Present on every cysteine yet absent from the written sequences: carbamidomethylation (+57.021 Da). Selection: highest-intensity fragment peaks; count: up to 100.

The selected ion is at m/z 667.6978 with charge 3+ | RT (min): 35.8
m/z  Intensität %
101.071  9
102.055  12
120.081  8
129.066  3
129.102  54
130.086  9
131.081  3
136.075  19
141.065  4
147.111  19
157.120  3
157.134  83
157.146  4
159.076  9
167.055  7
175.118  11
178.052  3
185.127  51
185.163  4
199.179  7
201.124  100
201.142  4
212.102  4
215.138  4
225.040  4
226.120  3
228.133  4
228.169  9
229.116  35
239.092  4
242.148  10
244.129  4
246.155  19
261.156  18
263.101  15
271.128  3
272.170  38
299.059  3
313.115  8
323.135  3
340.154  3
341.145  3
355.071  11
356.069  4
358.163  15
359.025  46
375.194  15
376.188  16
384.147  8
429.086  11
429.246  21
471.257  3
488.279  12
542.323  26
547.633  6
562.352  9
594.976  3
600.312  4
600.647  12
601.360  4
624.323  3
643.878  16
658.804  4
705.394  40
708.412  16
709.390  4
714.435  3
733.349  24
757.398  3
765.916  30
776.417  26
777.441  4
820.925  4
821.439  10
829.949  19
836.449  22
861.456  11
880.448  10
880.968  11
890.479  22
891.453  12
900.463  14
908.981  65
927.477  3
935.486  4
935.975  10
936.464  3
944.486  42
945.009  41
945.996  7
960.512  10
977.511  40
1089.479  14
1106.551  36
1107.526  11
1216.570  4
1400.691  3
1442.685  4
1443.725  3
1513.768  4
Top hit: LAGTQDEYGRPVLLLNNK
Probability: 0.99
PTMs: none
Chemical formula: C88H145N25O28
Error: +1.2 ppm
Stretches of unproven order: G9-V12
Peak identities:
mz,ion
147.111,y1
261.156,y2
131.081,y2^2+
375.194,y3
488.279,y4
601.360,y5
714.435,y6
562.352,y10^2+
643.878,y11^2+
708.412,y12^2+
765.916,y13^2+
829.949,y14^2+
880.448,y15^2+
908.981,y16^2+
944.486,y17^2+
185.127,b2
242.148,b3
471.257,b5
1400.691,b13
1513.768,b14
757.398,b14^2+
129.102,y1-H2O
130.086,y1-NH3
244.129,y2-NH3
358.163,y3-NH3
820.925,y14-H2O^2+
821.439,y14-NH3^2+
900.463,y16-NH3^2+
935.486,y17-H2O^2+
935.975,y17-NH3^2+
157.134,a2
101.071,immonium Q
102.055,immonium E
136.075,immonium Y

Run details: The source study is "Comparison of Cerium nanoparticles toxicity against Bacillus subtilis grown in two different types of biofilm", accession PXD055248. Organism: Bacillus subtilis. Cell pellets lysed in urea/CTAB buffer, proteins embedded in photopolymerised polyacrylamide plugs, reduced, alkylated, in-gel trypsin digestion; nanoLC C18 (nanoACQUITY) coupled to Q Exactive Plus, positive mode, top-10 data-dependent HCD. The sample: strain: NCIB3610. Digest: trypsin.